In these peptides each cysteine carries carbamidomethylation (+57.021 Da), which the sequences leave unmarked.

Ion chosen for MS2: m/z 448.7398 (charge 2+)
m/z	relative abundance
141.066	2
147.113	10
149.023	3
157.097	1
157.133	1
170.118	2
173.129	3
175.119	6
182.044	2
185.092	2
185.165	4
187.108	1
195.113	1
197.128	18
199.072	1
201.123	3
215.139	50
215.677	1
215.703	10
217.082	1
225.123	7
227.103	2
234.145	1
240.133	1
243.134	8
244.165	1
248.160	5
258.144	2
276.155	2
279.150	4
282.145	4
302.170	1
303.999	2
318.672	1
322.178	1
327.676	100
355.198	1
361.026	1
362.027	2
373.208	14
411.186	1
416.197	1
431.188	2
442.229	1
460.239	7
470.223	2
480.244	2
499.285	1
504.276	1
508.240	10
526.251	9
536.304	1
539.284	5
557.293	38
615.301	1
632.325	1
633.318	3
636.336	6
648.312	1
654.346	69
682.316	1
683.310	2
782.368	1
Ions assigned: y1 at 147.113, y2 at 276.155, y3 at 373.208, y4 at 460.239, y5 at 557.293, y5²⁺ at 279.150, y6 at 654.346, y6²⁺ at 327.676, b2 at 243.134, y2-H2O at 258.144, y3-H2O at 355.198, y4-H2O at 442.229, y5-H2O at 539.284, y6-H2O at 636.336, y6-H2O²⁺ at 318.672, b2-H2O at 225.123, b3-H2O at 322.178, a2 at 215.139, int(PS-CO) at 157.097, int(PS) at 185.092, int(PP) at 195.113, int(PE) at 227.103, int(PPS) at 282.145, int(PSPE) at 411.186, int(PPSPE) at 508.240
Likeliest peptide: ELPPSPEK, firm
Elemental formula: C40H65N9O14; Theoretical neutral mass: 895.4651 Da; Mass error: -0.1 ppm; Share of listed intensity explained: 77%; Bonds covered: 6 of 7; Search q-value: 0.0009; Protein match: Microtubule-associated protein 4 (MAP4, P36225); Position in protein: 639-646; Taxon: Bos taurus; Measured neutral mass: 895.465 Da; Residues the ladder does not order: E1-L2

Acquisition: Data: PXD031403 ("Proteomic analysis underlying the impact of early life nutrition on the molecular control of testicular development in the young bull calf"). organism=Bos taurus. The proteins were cleaved with trypsin. Data were collected with HCD fragmentation on Q Exactive.